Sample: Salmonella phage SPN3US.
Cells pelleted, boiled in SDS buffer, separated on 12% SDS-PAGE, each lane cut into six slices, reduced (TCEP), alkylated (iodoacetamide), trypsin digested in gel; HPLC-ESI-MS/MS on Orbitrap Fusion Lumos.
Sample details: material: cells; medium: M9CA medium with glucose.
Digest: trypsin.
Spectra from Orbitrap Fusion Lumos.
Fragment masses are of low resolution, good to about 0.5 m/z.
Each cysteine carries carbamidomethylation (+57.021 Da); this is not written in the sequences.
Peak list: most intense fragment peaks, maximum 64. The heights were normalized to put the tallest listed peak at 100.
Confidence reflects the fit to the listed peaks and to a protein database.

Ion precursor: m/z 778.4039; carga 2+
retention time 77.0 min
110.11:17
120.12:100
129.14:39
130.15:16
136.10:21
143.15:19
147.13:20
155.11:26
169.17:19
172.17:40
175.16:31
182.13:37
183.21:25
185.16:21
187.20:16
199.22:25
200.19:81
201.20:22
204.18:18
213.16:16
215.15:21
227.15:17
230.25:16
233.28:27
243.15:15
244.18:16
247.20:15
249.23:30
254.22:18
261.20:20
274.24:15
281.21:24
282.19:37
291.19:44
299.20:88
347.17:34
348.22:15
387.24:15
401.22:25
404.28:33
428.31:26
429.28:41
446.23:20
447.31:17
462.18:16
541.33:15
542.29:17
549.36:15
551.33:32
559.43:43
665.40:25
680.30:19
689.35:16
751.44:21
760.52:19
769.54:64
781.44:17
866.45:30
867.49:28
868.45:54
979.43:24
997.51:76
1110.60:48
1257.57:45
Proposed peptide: QAVFIESTEFLSGK (99%)
Modified residues: none; Precursor mass error: +0.2 ppm; Matched intensity: 60%; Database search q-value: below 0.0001; Stretches of unproven order: Q1-A2
Labelled peaks:
110.11:17 unknown
120.12:100 imm. F
129.14:39 y1-H2O
130.15:16 unknown
136.10:21 unknown
143.15:19 unknown
147.13:20 y1
155.11:26 unknown
169.17:19 unknown
172.17:40 a2
175.16:31 unknown
182.13:37 b2-H2O
183.21:25 unknown
185.16:21 unknown
187.20:16 y2-NH3
199.22:25 unknown
200.19:81 b2
201.20:22 unknown
204.18:18 y2
213.16:16 unknown
215.15:21 unknown
227.15:17 unknown
230.25:16 unknown
233.28:27 unknown
243.15:15 unknown
244.18:16 unknown
247.20:15 unknown
249.23:30 unknown
254.22:18 unknown
261.20:20 unknown
274.24:15 y3-NH3
281.21:24 b3-H2O
282.19:37 b3-NH3
291.19:44 y3
299.20:88 b3
347.17:34 unknown
348.22:15 unknown
387.24:15 y4-NH3
401.22:25 unknown
404.28:33 y4
428.31:26 b4-H2O
429.28:41 b4-NH3
446.23:20 b4
447.31:17 unknown
462.18:16 unknown
541.33:15 b5-H2O
542.29:17 b5-NH3
549.36:15 unknown
551.33:32 y5
559.43:43 b5
665.40:25 unknown
680.30:19 y6
689.35:16 unknown
751.44:21 unknown
760.52:19 unknown
769.54:64 precursor-H2O 2+
781.44:17 y7
866.45:30 unknown
867.49:28 unknown
868.45:54 y8
979.43:24 unknown
997.51:76 y9
1110.60:48 y10
1257.57:45 y11